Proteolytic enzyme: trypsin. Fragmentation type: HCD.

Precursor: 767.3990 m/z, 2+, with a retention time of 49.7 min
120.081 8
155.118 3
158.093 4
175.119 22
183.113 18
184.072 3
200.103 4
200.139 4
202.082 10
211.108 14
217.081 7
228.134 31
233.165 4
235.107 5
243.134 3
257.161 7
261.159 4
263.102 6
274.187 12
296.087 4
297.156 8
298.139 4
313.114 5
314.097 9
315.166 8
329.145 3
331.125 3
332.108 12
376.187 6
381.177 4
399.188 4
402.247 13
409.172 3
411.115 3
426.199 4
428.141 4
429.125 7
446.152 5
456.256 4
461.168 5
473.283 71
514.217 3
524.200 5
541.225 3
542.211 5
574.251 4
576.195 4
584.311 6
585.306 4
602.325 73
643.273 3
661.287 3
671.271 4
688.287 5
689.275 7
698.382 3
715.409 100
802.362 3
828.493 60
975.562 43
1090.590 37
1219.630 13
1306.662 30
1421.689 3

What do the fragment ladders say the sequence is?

The precursor m/z of 767.3990 at charge 2+ translates to a neutral mass of 1532.783 Da.

The y ions, taken from the C-terminus, build up from water plus a proton (19.018):
y1 175.119: +156.101 = R
y2 274.187: +99.068 = V
y3 402.247: +128.060 = Q
y4 473.283: +71.036 = A
y5 602.325: +129.042 = E
y6 715.409: +113.084 = L/I
y7 828.493: +113.084 = L/I
y8 975.562: +147.069 = F
y9 1090.590: +115.028 = D
y10 1219.630: +129.040 = E
y11 1306.662: +87.032 = S
Remainder from the last y ion to MH+: 227.13 = a gap, perhaps A + R, or L/I + N, or Q + V

b series (read from the N-terminus; start 1.007, a proton):
b2 228.134: +227.127 = a gap, perhaps A + R, or L/I + N, or Q + V
b3 315.166: +87.032 = S

Reading, N- to C-terminus: {227.127}SEDFLLEAQVR (unresolved stretches are given as masses). L is written for L/I.

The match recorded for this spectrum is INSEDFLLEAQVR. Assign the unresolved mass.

IN weighs 227.127, for the gap of 227.127.
Whole peptide: calculated 1532.783 Da, measured 1532.783.

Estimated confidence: very high
Fragment matches:
immonium F 120.08
y1-NH3+ 158.09
y1+ 175.12
internal-NS-H2O 184.07
internal-AQ 200.10
a2+ 200.14
internal-NS 202.08
b2-NH3+ 211.11
internal-SE 217.08
b2+ 228.13
internal-FL-CO 233.17
internal-DF-CO 235.11
internal-LE 243.13
y2-NH3+ 257.16
internal-FL 261.16
internal-DF 263.10
y2+ 274.19
b3-H2O+ 297.16
b3-NH3+ 298.14
internal-NSE-H2O 313.11
internal-SED-H2O 314.10
b3+ 315.17
internal-EAQ 329.15
internal-NSE 331.13
internal-SED 332.11
internal-DFL 376.19
y3+ 402.25
b4-H2O+ 426.20
internal-NSED 446.15
y4-NH3+ 456.26
y4+ 473.28
b5-H2O+ 541.23
b5-NH3+ 542.21
y5-H2O+ 584.31
y5+ 602.33
b6-H2O+ 688.29
b6-NH3+ 689.28
y6-NH3+ 698.38
y6+ 715.41
b7-NH3+ 802.36
y7+ 828.49
y8+ 975.56
y9+ 1090.59
y10+ 1219.63
y11+ 1306.66